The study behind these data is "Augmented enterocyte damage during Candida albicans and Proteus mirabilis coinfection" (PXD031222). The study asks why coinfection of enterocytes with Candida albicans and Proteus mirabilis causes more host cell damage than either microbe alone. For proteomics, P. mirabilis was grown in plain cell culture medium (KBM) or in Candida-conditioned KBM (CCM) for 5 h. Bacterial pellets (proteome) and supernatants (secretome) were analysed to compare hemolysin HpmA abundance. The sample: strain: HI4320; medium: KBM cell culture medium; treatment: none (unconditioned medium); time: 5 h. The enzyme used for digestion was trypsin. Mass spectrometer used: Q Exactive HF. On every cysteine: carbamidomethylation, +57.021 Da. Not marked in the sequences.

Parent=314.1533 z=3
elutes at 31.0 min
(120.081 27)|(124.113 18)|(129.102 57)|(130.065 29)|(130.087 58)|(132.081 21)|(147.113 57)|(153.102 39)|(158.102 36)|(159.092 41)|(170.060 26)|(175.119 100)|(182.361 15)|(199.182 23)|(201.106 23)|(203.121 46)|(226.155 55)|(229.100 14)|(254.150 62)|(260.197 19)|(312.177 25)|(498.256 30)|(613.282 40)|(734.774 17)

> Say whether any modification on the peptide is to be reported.
No modifications to list.

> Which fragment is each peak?
175.119 [y(1) +R], 312.177 [y(2) +H], 498.256 [y(3) +W], 613.282 [y(4) +D], 229.100 [b(2) +PM], 201.106 [a(2)], 159.092 [W immonium]

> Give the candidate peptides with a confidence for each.
PMVDWHR, 0.99